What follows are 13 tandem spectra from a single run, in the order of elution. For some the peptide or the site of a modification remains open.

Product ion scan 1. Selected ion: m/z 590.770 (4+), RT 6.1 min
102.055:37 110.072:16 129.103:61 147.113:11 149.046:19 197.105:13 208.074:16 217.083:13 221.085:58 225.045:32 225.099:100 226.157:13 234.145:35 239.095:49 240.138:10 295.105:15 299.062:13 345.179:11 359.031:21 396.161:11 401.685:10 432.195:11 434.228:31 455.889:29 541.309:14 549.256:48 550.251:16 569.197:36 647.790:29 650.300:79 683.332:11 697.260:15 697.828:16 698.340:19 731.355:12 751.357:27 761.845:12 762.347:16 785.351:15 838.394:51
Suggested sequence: SHNDN(deam)QKPKEDVESTTDAESK [65%]; or SHN(deam)DNQKPKEDVESTTDAESK [30%]
The fragments leave the site open.
Peaks accounted for (best match):
102.055 37 immonium E
110.072 16 immonium H
129.103 61 y1-H2O
147.113 11 y1
149.046 19 unknown
197.105 13 a2
208.074 16 unknown
217.083 13 int(ES)
221.085 58 unknown
225.045 32 unknown
225.099 100 b2
226.157 13 int(KP)
234.145 35 y2
239.095 49 unknown
240.138 10 unknown
295.105 15 unknown
299.062 13 unknown
345.179 11 y3-H2O
359.031 21 unknown
396.161 11 unknown
401.685 10 unknown
432.195 11 b11 3+
434.228 31 y4
455.889 29 unknown
541.309 14 unknown
549.256 48 y5
550.251 16 unknown
569.197 36 b5
647.790 29 b11 2+
650.300 79 y6
683.332 11 unknown
697.260 15 b6
697.828 16 unknown
698.340 19 int(PKEDVE)
731.355 12 unknown
751.357 27 y7
761.845 12 b13 2+
762.347 16 b13 2+ isotope
785.351 15 unknown
838.394 51 y8

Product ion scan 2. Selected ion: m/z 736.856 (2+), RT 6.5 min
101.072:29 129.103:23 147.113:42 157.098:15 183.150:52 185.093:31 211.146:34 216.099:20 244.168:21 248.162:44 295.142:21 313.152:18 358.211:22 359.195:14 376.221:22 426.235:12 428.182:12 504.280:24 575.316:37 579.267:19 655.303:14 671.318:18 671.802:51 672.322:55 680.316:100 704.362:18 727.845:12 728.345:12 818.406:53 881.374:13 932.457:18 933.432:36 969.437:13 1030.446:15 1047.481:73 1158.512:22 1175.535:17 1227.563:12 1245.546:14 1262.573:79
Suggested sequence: LPSQNN(deam)NEAQQTK [90%]; or LPSQN(deam)NNEAQQTK [5%]
The fragments leave the site open.
PTMs: deamidation on N6; Bonds covered: 12 of 12; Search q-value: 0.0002
Peaks accounted for (best match):
101.072 29 immonium Q
129.103 23 y1-H2O
147.113 42 y1
157.098 15 int(PS-CO)
183.150 52 a2
185.093 31 int(PS)
211.146 34 b2
216.099 20 int(SQ)
244.168 21 unknown
248.162 44 y2
295.142 21 int(PSQ-H2O)
313.152 18 int(PSQ)
358.211 22 y3-H2O
359.195 14 y3-NH3
376.221 22 y3
426.235 12 b4
428.182 12 unknown
504.280 24 y4
575.316 37 y5
579.267 19 y10-H2O 2+
655.303 14 b6
671.318 18 y12-H2O 2+
671.802 51 y12-NH3 2+
672.322 55 unknown
680.316 100 y12 2+
704.362 18 y6
727.845 12 prec-H2O 2+
728.345 12 prec-NH3 2+
818.406 53 y7
881.374 13 b8-NH3
932.457 18 unknown
933.432 36 y8
969.437 13 b9
1030.446 15 y9-NH3
1047.481 73 y9
1158.512 22 y10-NH3
1175.535 17 y10
1227.563 12 unknown
1245.546 14 y11-NH3
1262.573 79 y11

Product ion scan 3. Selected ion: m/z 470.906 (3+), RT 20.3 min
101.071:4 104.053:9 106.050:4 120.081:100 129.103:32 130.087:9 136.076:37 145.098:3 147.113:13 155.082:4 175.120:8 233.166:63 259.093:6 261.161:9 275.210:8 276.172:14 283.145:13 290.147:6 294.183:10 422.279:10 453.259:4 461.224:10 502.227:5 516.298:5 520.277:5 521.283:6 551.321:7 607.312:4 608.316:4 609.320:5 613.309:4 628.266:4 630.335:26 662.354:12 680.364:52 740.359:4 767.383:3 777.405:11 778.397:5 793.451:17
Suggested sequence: DDVNRPVIPN(deam)DR [25%]
Peaks accounted for:
101.071 4 unknown
104.053 9 unknown
106.050 4 unknown
120.081 100 unknown
129.103 32 unknown
130.087 9 unknown
136.076 37 unknown
145.098 3 unknown
147.113 13 unknown
155.082 4 unknown
175.120 8 y1
233.166 63 unknown
259.093 6 unknown
261.161 9 unknown
275.210 8 unknown
276.172 14 unknown
283.145 13 unknown
290.147 6 y2
294.183 10 unknown
422.279 10 unknown
453.259 4 unknown
461.224 10 unknown
502.227 5 y4
516.298 5 unknown
520.277 5 unknown
521.283 6 unknown
551.321 7 unknown
607.312 4 unknown
608.316 4 unknown
609.320 5 unknown
613.309 4 unknown
628.266 4 unknown
630.335 26 unknown
662.354 12 unknown
680.364 52 unknown
740.359 4 unknown
767.383 3 unknown
777.405 11 unknown
778.397 5 b7-H2O
793.451 17 unknown

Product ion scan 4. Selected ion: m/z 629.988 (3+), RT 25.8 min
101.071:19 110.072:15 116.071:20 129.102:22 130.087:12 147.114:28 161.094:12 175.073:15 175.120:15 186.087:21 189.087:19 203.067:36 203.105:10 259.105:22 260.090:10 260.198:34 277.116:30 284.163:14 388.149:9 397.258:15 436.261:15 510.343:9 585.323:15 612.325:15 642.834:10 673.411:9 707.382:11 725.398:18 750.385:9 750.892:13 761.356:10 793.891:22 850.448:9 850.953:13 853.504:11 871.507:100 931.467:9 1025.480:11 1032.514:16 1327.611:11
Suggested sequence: STLSSQN(deam)GNRPQLEDIK [85%]
PTMs: deamidation on N7; Bonds covered: 7 of 16; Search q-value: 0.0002
Peaks accounted for:
101.071 19 immonium Q
110.072 15 unknown
116.071 20 unknown
129.102 22 y1-H2O
130.087 12 y1-NH3
147.114 28 y1
161.094 12 a2
175.073 15 unknown
175.120 15 unknown
186.087 21 unknown
189.087 19 b2
203.067 36 unknown
203.105 10 unknown
259.105 22 unknown
260.090 10 unknown
260.198 34 y2
277.116 30 unknown
284.163 14 b3-H2O
388.149 9 int(SQN(deam)G)
397.258 15 unknown
436.261 15 unknown
510.343 9 unknown
585.323 15 y10 2+
612.325 15 unknown
642.834 10 y11 2+
673.411 9 unknown
707.382 11 unknown
725.398 18 unknown
750.385 9 y13 2+
750.892 13 y13 2+ isotope
761.356 10 unknown
793.891 22 y14 2+
850.448 9 y15 2+
850.953 13 y15 2+ isotope
853.504 11 unknown
871.507 100 unknown
931.467 9 unknown
1025.480 11 unknown
1032.514 16 unknown
1327.611 11 unknown

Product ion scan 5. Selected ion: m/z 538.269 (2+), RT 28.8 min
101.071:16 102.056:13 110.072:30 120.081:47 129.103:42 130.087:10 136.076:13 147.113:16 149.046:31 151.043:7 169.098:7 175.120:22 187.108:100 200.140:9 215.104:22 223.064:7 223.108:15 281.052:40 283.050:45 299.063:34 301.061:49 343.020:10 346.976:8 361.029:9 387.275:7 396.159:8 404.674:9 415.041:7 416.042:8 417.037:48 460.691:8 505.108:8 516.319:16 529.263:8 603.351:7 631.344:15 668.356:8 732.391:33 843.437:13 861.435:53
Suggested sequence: DVETN(deam)ELVR [99%]
PTMs: deamidation on N5; Bonds covered: 6 of 8; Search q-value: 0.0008
Peaks accounted for:
101.071 16 unknown
102.056 13 immonium E
110.072 30 unknown
120.081 47 unknown
129.103 42 unknown
130.087 10 unknown
136.076 13 unknown
147.113 16 unknown
149.046 31 unknown
151.043 7 unknown
169.098 7 unknown
175.120 22 y1
187.108 100 a2
200.140 9 unknown
215.104 22 b2
223.064 7 unknown
223.108 15 unknown
281.052 40 unknown
283.050 45 unknown
299.063 34 unknown
301.061 49 unknown
343.020 10 unknown
346.976 8 unknown
361.029 9 unknown
387.275 7 y3
396.159 8 unknown
404.674 9 unknown
415.041 7 unknown
416.042 8 unknown
417.037 48 unknown
460.691 8 unknown
505.108 8 unknown
516.319 16 y4
529.263 8 prec-H2O 2+
603.351 7 unknown
631.344 15 y5
668.356 8 unknown
732.391 33 y6
843.437 13 unknown
861.435 53 y7

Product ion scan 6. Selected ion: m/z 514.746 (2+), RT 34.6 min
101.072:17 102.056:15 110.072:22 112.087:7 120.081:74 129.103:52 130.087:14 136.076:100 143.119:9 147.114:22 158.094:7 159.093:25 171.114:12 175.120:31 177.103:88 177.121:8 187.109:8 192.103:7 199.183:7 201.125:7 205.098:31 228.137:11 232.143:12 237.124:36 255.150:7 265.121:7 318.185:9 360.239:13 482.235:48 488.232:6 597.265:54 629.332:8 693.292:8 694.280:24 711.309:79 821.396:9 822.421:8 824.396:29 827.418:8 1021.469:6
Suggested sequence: GFLNN(deam)GSYR [99%]
PTMs: deamidation on N5; Bonds covered: 5 of 8; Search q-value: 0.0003
Peaks accounted for:
101.072 17 unknown
102.056 15 unknown
110.072 22 unknown
112.087 7 immonium R-NH3
120.081 74 immonium F
129.103 52 unknown
130.087 14 unknown
136.076 100 immonium Y
143.119 9 unknown
147.114 22 unknown
158.094 7 y1-NH3
159.093 25 unknown
171.114 12 unknown
175.120 31 y1
177.103 88 a2
177.121 8 unknown
187.109 8 unknown
192.103 7 unknown
199.183 7 unknown
201.125 7 unknown
205.098 31 b2
228.137 11 int(LN)
232.143 12 unknown
237.124 36 unknown
255.150 7 unknown
265.121 7 unknown
318.185 9 b3
360.239 13 unknown
482.235 48 y4
488.232 6 unknown
597.265 54 y5
629.332 8 unknown
693.292 8 y6-H2O
694.280 24 y6-NH3
711.309 79 y6
821.396 9 unknown
822.421 8 unknown
824.396 29 y7
827.418 8 unknown
1021.469 6 unknown

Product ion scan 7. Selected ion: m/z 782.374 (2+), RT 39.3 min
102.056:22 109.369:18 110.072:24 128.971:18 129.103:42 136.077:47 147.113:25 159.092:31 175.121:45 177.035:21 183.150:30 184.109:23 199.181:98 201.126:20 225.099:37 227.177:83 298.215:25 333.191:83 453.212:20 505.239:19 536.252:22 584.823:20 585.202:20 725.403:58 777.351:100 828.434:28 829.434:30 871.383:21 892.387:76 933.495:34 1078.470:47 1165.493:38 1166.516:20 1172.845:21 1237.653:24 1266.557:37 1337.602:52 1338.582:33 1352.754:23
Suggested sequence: LLATSWDGSQGN(deam)ASR [98%]
PTMs: deamidation on N12; Bonds covered: 9 of 14; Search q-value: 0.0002
Peaks accounted for:
102.056 22 unknown
109.369 18 unknown
110.072 24 unknown
128.971 18 unknown
129.103 42 unknown
136.077 47 unknown
147.113 25 unknown
159.092 31 immonium W
175.121 45 y1
177.035 21 unknown
183.150 30 unknown
184.109 23 unknown
199.181 98 a2
201.126 20 unknown
225.099 37 unknown
227.177 83 b2
298.215 25 b3
333.191 83 y3
453.212 20 unknown
505.239 19 y5
536.252 22 unknown
584.823 20 unknown
585.202 20 unknown
725.403 58 unknown
777.351 100 y8
828.434 28 unknown
829.434 30 unknown
871.383 21 unknown
892.387 76 y9
933.495 34 unknown
1078.470 47 y10
1165.493 38 y11
1166.516 20 unknown
1172.845 21 unknown
1237.653 24 unknown
1266.557 37 y12
1337.602 52 y13
1338.582 33 unknown
1352.754 23 unknown

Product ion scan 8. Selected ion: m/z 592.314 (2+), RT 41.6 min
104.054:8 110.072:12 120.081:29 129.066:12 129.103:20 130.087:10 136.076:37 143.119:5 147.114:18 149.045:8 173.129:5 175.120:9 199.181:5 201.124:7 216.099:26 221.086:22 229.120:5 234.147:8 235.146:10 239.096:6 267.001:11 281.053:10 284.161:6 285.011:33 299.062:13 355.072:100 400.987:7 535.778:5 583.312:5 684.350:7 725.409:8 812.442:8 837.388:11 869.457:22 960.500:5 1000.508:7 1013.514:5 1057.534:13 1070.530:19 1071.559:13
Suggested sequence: IGDTITVDLSK + a sodium ion in place of a proton (+21.982 Da) (site open) [90%]
Peaks accounted for:
104.054 8 unknown
110.072 12 unknown
120.081 29 unknown
129.066 12 unknown
129.103 20 y1-H2O
130.087 10 y1-NH3
136.076 37 unknown
143.119 5 a2
147.114 18 y1
149.045 8 unknown
173.129 5 unknown
175.120 9 unknown
199.181 5 unknown
201.124 7 unknown
216.099 26 unknown
221.086 22 unknown
229.120 5 unknown
234.147 8 y2
235.146 10 unknown
239.096 6 unknown
267.001 11 unknown
281.053 10 unknown
284.161 6 unknown
285.011 33 unknown
299.062 13 unknown
355.072 100 unknown
400.987 7 unknown
535.778 5 y10 2+
583.312 5 y5
684.350 7 y6
725.409 8 unknown
812.442 8 unknown
837.388 11 b8
869.457 22 unknown
960.500 5 unknown
1000.508 7 unknown
1013.514 5 y9
1057.534 13 unknown
1070.530 19 y10
1071.559 13 unknown

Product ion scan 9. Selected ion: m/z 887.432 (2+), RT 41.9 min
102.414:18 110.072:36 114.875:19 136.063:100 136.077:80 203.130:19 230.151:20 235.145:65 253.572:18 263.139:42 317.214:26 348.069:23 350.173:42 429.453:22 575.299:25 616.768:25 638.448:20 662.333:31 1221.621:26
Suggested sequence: VYSMAFNNALSHQYK via the M+1 peak [90%]
PTMs: none; Bonds covered: 5 of 14; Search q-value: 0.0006
Peaks accounted for:
102.414 18 unknown
110.072 36 immonium H
114.875 19 unknown
136.063 100 unknown
136.077 80 immonium Y
203.130 19 unknown
230.151 20 unknown
235.145 65 a2
253.572 18 unknown
263.139 42 b2
317.214 26 unknown
348.069 23 unknown
350.173 42 b3
429.453 22 unknown
575.299 25 y4
616.768 25 unknown
638.448 20 unknown
662.333 31 y5
1221.621 26 y10

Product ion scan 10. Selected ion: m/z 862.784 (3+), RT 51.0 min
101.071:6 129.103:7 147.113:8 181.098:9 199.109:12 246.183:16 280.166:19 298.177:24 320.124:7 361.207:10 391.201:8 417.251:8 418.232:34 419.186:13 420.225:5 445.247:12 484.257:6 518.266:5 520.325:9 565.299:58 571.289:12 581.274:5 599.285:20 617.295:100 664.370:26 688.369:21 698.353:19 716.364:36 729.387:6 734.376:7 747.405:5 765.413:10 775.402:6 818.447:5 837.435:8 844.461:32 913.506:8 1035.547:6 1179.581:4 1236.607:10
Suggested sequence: AIKEDGSIVPGPSVGGSPEFITVSDK [60%]
Peaks accounted for:
101.071 6 unknown
129.103 7 y1-H2O
147.113 8 y1
181.098 9 unknown
199.109 12 unknown
246.183 16 unknown
280.166 19 unknown
298.177 24 unknown
320.124 7 unknown
361.207 10 unknown
391.201 8 unknown
417.251 8 unknown
418.232 34 unknown
419.186 13 unknown
420.225 5 unknown
445.247 12 unknown
484.257 6 unknown
518.266 5 y9 2+
520.325 9 unknown
565.299 58 unknown
571.289 12 unknown
581.274 5 unknown
599.285 20 unknown
617.295 100 unknown
664.370 26 unknown
688.369 21 unknown
698.353 19 unknown
716.364 36 unknown
729.387 6 unknown
734.376 7 unknown
747.405 5 unknown
765.413 10 unknown
775.402 6 unknown
818.447 5 unknown
837.435 8 y17 2+
844.461 32 unknown
913.506 8 b9
1035.547 6 y9
1179.581 4 y11
1236.607 10 y12

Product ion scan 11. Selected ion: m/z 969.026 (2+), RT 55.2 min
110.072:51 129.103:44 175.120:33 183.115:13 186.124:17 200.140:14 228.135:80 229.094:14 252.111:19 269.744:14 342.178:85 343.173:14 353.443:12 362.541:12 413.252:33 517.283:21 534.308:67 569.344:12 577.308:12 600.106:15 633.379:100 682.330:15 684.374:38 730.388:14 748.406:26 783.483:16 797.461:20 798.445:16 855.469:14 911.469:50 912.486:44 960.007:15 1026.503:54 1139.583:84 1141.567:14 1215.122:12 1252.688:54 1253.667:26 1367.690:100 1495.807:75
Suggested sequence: LNNVKDIIDYDVPVYR via the M+1 peak [90%]
PTMs: none; Bonds covered: 12 of 15; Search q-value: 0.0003
Peaks accounted for:
110.072 51 unknown
129.103 44 unknown
175.120 33 y1
183.115 13 unknown
186.124 17 unknown
200.140 14 a2
228.135 80 b2
229.094 14 int(NN)
252.111 19 unknown
269.744 14 unknown
342.178 85 b3
343.173 14 unknown
353.443 12 unknown
362.541 12 unknown
413.252 33 unknown
517.283 21 y4-NH3
534.308 67 y4
569.344 12 b5
577.308 12 unknown
600.106 15 unknown
633.379 100 y5
682.330 15 unknown
684.374 38 b6
730.388 14 y6-H2O
748.406 26 y6
783.483 16 unknown
797.461 20 b7
798.445 16 unknown
855.469 14 unknown
911.469 50 y7
912.486 44 unknown
960.007 15 prec-NH3 2+
1026.503 54 y8
1139.583 84 y9
1141.567 14 unknown
1215.122 12 unknown
1252.688 54 y10
1253.667 26 unknown
1367.690 100 y11
1495.807 75 y12

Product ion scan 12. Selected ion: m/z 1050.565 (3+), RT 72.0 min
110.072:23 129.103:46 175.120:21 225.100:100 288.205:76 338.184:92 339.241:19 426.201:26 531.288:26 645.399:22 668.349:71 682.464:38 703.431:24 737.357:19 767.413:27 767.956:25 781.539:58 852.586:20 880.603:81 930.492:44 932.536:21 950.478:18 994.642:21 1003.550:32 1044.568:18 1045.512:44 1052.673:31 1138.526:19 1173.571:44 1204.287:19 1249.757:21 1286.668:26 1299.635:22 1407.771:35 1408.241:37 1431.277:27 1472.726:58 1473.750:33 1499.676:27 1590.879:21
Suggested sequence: RLLSIVVVGGGPTGVEAAGELQDYVHQDLR via the M+1 peak [99%]
PTMs: none; Bonds covered: 17 of 29; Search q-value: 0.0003
Peaks accounted for:
110.072 23 immonium H
129.103 46 unknown
175.120 21 y1
225.100 100 unknown
288.205 76 y2
338.184 92 unknown
339.241 19 unknown
426.201 26 unknown
531.288 26 y4
645.399 22 unknown
668.349 71 y5
682.464 38 b6
703.431 24 b15 2+
737.357 19 unknown
767.413 27 y6
767.956 25 b16 2+
781.539 58 b7
852.586 20 unknown
880.603 81 b8
930.492 44 y7
932.536 21 unknown
950.478 18 y17 2+
994.642 21 b10
1003.550 32 unknown
1044.568 18 prec-NH3 3+
1045.512 44 y8
1052.673 31 unknown
1138.526 19 unknown
1173.571 44 y9
1204.287 19 unknown
1249.757 21 b13
1286.668 26 y10
1299.635 22 unknown
1407.771 35 unknown
1408.241 37 unknown
1431.277 27 b28 2+
1472.726 58 y12
1473.750 33 unknown
1499.676 27 unknown
1590.879 21 unknown

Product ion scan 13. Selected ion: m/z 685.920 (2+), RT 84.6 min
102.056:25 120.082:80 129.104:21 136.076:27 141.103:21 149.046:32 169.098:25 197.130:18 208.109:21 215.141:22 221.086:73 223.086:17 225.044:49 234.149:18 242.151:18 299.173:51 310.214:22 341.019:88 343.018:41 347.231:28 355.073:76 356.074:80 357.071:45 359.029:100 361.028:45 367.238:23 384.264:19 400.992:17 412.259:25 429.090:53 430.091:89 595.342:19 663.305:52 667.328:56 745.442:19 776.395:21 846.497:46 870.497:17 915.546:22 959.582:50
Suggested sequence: GALGLLTLDGIISK [99%]
PTMs: none; Bonds covered: 6 of 13; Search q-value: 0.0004
Peaks accounted for:
102.056 25 unknown
120.082 80 unknown
129.104 21 y1-H2O
136.076 27 unknown
141.103 21 unknown
149.046 32 unknown
169.098 25 unknown
197.130 18 unknown
208.109 21 unknown
215.141 22 unknown
221.086 73 unknown
223.086 17 unknown
225.044 49 unknown
234.149 18 y2
242.151 18 b3
299.173 51 b4
310.214 22 unknown
341.019 88 unknown
343.018 41 unknown
347.231 28 y3
355.073 76 unknown
356.074 80 unknown
357.071 45 unknown
359.029 100 unknown
361.028 45 unknown
367.238 23 unknown
384.264 19 a5
400.992 17 unknown
412.259 25 b5
429.090 53 unknown
430.091 89 unknown
595.342 19 unknown
663.305 52 unknown
667.328 56 unknown
745.442 19 unknown
776.395 21 unknown
846.497 46 y8
870.497 17 unknown
915.546 22 unknown
959.582 50 y9

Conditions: The sample was sourced from Saccharomyces cerevisiae. The study screens AMPylated (and phosphorylated) proteins in yeast mitochondria from wild-type cells and cells lacking the SelO-family AMPylase Fmp40. Percoll-purified mitochondria from both strains were analysed label-free, alongside Trx3-myc pull-downs from both backgrounds. A role for Atp16 serine 29 modification in ATP synthase coupling was then tested with point mutants. Percoll-gradient purified mitochondria from YPGlyA-grown cells, guanidine lysis, acetone precipitation, tryptic digestion; Evosep One with Orbitrap Exploris 480, DDA positive mode; searches include phosphoadenosine (HKSTY) and phosphorylation variable modifications. Sample conditions: material: mitochondria; genotype: fmp40 deletion; method: Orbitrap Exploris 480, DDA positive mode. For digestion, trypsin was used. Tandem mass spectra were obtained by HCD.